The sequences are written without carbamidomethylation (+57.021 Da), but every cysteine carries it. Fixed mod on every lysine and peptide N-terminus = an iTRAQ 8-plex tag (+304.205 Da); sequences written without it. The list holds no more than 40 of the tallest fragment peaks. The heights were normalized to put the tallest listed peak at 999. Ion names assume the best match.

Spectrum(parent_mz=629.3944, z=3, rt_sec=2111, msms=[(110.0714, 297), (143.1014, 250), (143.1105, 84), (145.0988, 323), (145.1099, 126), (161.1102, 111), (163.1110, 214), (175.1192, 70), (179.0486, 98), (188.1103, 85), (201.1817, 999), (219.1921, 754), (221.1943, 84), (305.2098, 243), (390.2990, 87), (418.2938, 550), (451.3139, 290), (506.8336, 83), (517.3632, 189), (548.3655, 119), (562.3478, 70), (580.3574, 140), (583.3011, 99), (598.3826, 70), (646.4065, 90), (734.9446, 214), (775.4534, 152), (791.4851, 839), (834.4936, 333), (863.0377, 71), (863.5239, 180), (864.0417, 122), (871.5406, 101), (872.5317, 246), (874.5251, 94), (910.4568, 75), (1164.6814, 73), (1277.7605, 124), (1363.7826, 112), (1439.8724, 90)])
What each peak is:
intact tag: 305.2098
a1: 390.2990
b1: 418.2938
y1: 451.3139
y3++: 506.8336
b2: 517.3632
y2-H2O: 562.3478
y2: 580.3574
b3: 646.4065
y7++: 734.9446
b4: 775.4534
b5: 874.5251
Peptide call: LVEEVKEK (prob. 99%)
Mods: only the fixed ones; Calculated mass: 1885.1652 Da; Precursor error: -2.1 ppm; Intensity explained: 26%; Bond coverage: 7 of 7; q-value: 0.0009

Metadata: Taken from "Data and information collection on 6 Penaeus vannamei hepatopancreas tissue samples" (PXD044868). Taxon: Penaeus vannamei. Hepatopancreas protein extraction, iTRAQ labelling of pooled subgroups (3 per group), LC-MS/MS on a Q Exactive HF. The sample: material: hepatopancreas; treatment: white spot syndrome virus infection; time: 12 h post infection. Cleaved with trypsin. Recorded on Q Exactive HF.